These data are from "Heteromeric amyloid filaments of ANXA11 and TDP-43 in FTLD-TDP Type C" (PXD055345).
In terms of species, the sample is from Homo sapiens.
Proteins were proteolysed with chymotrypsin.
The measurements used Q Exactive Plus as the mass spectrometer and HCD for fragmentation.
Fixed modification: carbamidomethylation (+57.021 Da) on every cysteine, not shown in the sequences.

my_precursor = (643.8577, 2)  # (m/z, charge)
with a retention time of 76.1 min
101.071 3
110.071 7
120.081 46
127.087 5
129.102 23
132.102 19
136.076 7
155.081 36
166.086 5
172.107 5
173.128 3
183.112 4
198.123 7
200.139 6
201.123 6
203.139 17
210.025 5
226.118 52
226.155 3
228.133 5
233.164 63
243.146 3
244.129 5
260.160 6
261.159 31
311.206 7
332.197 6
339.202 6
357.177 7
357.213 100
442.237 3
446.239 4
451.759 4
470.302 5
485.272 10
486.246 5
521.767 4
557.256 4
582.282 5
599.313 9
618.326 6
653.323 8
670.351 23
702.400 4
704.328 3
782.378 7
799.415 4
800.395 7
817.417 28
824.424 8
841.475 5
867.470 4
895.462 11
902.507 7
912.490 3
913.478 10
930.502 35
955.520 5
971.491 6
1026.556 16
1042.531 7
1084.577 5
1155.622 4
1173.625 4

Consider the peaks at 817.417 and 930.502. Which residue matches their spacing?
The step is 113.085; leucine or isoleucine (L/I) has residue mass 113.084 and matches it.

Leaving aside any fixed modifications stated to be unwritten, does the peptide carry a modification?
The answer is no.

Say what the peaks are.
Imm-Q	101.071
Imm-F	120.081
int. PG-CO	127.087
y1	132.102
int. PG	155.081
y2	203.139
int. PGA	226.118
a2	233.164
b2-H2O	243.146
y3	260.160
b2	261.159
b3	332.197
y4-H2O	339.202
int. QDL	357.177
y4	357.213
int. ANKQ	442.237
b4	446.239
int. KQDL	485.272
b7-H2O	799.415
b7-NH3	800.395
b7	817.417
y8	841.475
a8	902.507
b8-H2O	912.490
b8-NH3	913.478
b8	930.502
y9	955.520
y10	1026.556
b10	1084.577
b11	1155.622
y11	1173.625

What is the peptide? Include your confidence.
IFANKQDLPGAL 0.99